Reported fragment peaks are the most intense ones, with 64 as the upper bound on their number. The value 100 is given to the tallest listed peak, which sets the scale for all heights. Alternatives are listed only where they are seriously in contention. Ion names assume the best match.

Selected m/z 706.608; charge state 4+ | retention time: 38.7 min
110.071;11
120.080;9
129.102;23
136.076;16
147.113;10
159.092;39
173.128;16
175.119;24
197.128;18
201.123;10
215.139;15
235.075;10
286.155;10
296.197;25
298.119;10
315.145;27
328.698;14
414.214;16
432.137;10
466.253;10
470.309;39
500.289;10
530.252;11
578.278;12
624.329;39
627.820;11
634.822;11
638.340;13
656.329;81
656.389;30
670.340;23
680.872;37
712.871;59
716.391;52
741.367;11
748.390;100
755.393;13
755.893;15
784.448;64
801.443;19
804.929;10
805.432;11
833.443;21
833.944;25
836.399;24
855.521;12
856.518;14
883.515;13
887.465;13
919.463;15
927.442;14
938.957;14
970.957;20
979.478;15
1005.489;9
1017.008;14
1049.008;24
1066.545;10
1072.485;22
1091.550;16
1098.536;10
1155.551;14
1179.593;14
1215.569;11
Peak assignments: 175.12 is y1 +R | 627.82 is y10 2+ | 656.33 is y11 2+ +G | 712.87 is y12 2+ +I | 748.39 is y13 2+ +A | 804.93 is y14 2+ +L | 833.44 is y15 2+ +G | 919.46 is y17 2+ +GD | 1005.49 is y19 2+ +GD | 1049.01 is y20 2+ +S | 1098.54 is y21 2+ +V | 215.14 is b2 +LT | 500.29 is b4 +VW | 1215.57 is b12 | 1066.55 is y8-NH3 | 624.33 is y11-CH4SO 2+ | 680.87 is y12-CH4SO 2+ | 716.39 is y13-CH4SO 2+ | 801.44 is y15-CH4SO 2+ | 887.47 is y17-CH4SO 2+ | 1017.01 is y20-CH4SO 2+ | 197.13 is b2-H2O | 296.20 is b3-H2O | 414.21 is VWQ internal | 110.07 is imm H | 120.08 is imm F | 159.09 is imm W | 805.43 is y14 2+ M+1 | 833.94 is y15 2+ M+1
Potential peptides:
1. LTVWQVSGDGDGLAIGGNHFIHAM(+15.99)RR [99%]
Modified residues: oxidation on M24 | Formula: C123H191N39O36S | Calculated mass: 2822.4035 Da | Backbone bonds with an ion: 13 of 25 | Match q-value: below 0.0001 | Observed mass: 2822.403 Da | Stretches of unproven order: L1-T2, V3-W4, G8-D9, G10-D11, G17-R25

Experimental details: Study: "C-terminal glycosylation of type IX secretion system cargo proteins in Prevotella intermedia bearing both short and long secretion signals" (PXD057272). Taxonomy: Prevotella intermedia ATCC 25611 = DSM 20706. Sample details: strain: ATCC 25611; medium: brain-heart infusion and tryptic soy broth with hemin, vitamin K and cysteine; time: 24 h growth. The peptides result from digestion with trypsin. MS/MS acquired on Orbitrap Fusion Lumos.